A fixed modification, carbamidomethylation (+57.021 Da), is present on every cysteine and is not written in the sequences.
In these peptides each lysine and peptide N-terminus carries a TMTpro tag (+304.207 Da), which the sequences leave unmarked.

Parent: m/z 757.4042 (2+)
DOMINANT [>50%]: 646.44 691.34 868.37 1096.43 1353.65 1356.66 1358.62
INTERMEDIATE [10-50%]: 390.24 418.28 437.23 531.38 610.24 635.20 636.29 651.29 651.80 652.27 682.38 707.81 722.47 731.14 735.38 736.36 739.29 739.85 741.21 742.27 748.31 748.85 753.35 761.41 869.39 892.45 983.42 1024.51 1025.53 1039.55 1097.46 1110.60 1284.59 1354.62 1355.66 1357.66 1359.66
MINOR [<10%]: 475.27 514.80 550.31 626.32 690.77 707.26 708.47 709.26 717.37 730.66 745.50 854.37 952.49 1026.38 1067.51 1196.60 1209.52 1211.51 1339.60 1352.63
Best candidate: LIDDMFATQR, probability 99%
Mods: only the fixed ones
Calculated monoisotopic mass: 1512.7931 Da
Precursor error: +0.5 ppm
Bond coverage: 9 of 9
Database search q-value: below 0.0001
Source protein: Peptide deformylase (def, A0A291QFZ6)
Protein positions: 69-78
Protein's organism: Streptomyces formicae
Peaks accounted for: y4 at 475.27, y6 at 753.35, y7 at 868.37, y8 at 983.42, y9 at 1096.43, b1 at 418.28, b2 at 531.38, b3 at 646.44, b4 at 761.41, b5 at 892.45, b6 at 1039.55, b7 at 1110.60, b8 at 1211.51, b9 at 1339.60, y6-H2O at 735.38, y6-NH3 at 736.36, a1 at 390.24, prec-H2O^2 at 748.31, y7 iso1 at 869.39, y9 iso1 at 1097.46

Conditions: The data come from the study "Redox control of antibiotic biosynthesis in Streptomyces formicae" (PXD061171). The origin of the sample is Streptomyces formicae. Sample conditions: material: whole-cell biomass; medium: SFM agar; time: 5 days growth. Protease: trypsin. The instrument in this experiment was Orbitrap Eclipse; ions were fragmented by CID. The fragment scans are low resolution (about ±0.5 m/z).